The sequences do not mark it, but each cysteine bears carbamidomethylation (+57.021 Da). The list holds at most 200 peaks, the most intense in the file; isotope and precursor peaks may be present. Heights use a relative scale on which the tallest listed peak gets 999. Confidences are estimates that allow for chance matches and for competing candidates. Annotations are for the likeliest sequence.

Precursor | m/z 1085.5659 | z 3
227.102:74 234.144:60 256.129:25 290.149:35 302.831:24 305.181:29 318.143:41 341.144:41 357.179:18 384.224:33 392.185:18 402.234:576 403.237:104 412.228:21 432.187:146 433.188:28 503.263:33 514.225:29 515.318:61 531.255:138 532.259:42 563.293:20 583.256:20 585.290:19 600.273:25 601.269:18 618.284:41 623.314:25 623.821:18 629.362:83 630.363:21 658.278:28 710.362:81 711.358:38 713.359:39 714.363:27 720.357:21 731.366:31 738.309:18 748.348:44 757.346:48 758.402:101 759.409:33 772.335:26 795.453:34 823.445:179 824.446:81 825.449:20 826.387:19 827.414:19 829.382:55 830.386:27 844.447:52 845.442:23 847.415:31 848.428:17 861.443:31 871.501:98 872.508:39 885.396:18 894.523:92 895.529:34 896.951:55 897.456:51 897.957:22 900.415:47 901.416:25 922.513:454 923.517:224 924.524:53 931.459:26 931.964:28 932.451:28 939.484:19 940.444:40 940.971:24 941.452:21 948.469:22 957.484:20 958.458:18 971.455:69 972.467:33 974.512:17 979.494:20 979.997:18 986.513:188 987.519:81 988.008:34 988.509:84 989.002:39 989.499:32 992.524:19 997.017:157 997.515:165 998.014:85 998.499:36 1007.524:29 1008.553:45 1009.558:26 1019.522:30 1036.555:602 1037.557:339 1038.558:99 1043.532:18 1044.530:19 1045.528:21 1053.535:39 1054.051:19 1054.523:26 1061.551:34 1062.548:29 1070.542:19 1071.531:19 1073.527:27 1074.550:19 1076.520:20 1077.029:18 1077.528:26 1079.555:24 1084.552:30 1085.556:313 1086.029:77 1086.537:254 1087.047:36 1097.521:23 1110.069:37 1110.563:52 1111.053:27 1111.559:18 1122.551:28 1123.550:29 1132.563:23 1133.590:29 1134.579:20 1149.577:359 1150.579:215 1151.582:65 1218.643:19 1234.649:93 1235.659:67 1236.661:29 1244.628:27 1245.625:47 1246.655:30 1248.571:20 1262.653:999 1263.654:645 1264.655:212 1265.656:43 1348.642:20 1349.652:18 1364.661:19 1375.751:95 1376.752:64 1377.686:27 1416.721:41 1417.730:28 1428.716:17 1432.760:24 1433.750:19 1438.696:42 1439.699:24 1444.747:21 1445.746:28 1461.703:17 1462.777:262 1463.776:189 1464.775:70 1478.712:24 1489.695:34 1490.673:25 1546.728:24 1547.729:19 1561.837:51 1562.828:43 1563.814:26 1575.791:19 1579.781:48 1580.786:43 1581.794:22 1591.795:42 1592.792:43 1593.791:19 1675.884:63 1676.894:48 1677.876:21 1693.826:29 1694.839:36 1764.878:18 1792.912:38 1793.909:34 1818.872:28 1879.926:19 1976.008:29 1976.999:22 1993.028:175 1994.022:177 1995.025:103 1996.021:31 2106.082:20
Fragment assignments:
m/z 234.144: y2
m/z 305.181: y3
m/z 402.234: y4
m/z 515.318: y5
m/z 629.362: y6
m/z 758.402: y7
m/z 986.513: y9
m/z 1149.577: y10
m/z 1375.751: y12
m/z 1462.777: y13
m/z 1561.837: y14
m/z 1675.884: y15
m/z 1061.551: y19^2
m/z 1110.069: y20^2
m/z 563.293: b5
m/z 710.362: b6
m/z 823.445: b7
m/z 412.228: b7^2
m/z 922.513: b8
m/z 1036.555: b9
m/z 1262.653: b11
m/z 1416.721: b13
m/z 1579.781: b14
m/z 1693.826: b15
m/z 847.415: b15^2
m/z 1792.912: b16
m/z 896.951: b16^2
m/z 1879.926: b17
m/z 1993.028: b18
m/z 997.017: b18^2
m/z 2106.082: b19
m/z 384.224: y4-H2O
m/z 1132.563: y10-NH3
m/z 1444.747: y13-H2O
m/z 1445.746: y13-NH3
m/z 939.484: y17-H2O^2
m/z 1019.522: b9-NH3
m/z 1244.628: b11-H2O
m/z 1245.625: b11-NH3
m/z 623.314: b11-NH3^2
m/z 931.459: b17-H2O^2
m/z 1976.008: b18-NH3
m/z 988.509: b18-NH3^2
m/z 795.453: a7
m/z 894.523: a8
m/z 1234.649: a11
m/z 1079.555: precursor-H2O^3
m/z 1085.556: precursor^3
m/z 227.102: internal PE
m/z 256.129: internal PAS
m/z 318.143: internal PGY
m/z 341.144: internal NPE
m/z 357.179: internal LEN
m/z 432.187: internal PGYN
m/z 531.255: internal PGYNV
m/z 618.284: internal PGYNVS
m/z 658.278: internal PEPGYN
m/z 403.237: y4+i
m/z 433.188: internal PGYN+i
m/z 532.259: internal PGYNV+i
m/z 623.821: b11-NH3^2+i
m/z 630.363: y6+i
m/z 759.409: y7+i
m/z 824.446: b7+i
m/z 825.449: b7+2i
m/z 895.529: a8+i
m/z 897.456: b16^2+i
m/z 897.957: b16^2+2i
m/z 923.517: b8+i
m/z 924.524: b8+2i
m/z 931.964: b17-H2O^2+i
m/z 987.519: y9+i
m/z 989.002: b18-NH3^2+i
m/z 989.499: b18-NH3^2+2i
m/z 997.515: b18^2+i
m/z 998.014: b18^2+2i
m/z 1037.557: b9+i
m/z 1038.558: b9+2i
m/z 1110.563: y20^2+i
m/z 1150.579: y10+i
m/z 1151.582: y10+2i
m/z 1235.659: a11+i
m/z 1236.661: a11+2i
m/z 1263.654: b11+i
m/z 1264.655: b11+2i
m/z 1265.656: b11+3i
m/z 1376.752: y12+i
m/z 1417.730: b13+i
m/z 1463.776: y13+i
m/z 1464.775: y13+2i
m/z 1562.828: y14+i
m/z 1580.786: b14+i
m/z 1581.794: b14+2i
m/z 1676.894: y15+i
m/z 1694.839: b15+i
m/z 1793.909: b16+i
m/z 1976.999: b18-NH3+i
m/z 1994.022: b18+i
m/z 1995.025: b18+2i
m/z 1996.021: b18+3i
ID: RVYGSFLVNPEPGYNVSLLYDLENLPASK [0.99]
Modifications: none; Calculated mass: 3253.6659 Da; Cleavages seen: 21 of 28; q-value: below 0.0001; Neutral mass: 3253.676 Da; Residues whose order the peaks leave open: R1-S5, P12-G13, D21-L22, S28-K29

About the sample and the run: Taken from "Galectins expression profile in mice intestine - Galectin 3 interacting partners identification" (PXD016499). This one is from Mus musculus. Sample details: strain: C57BL/6; material: jejunum enterocytes. Digestion protease: trypsin. Fragmentation used: HCD.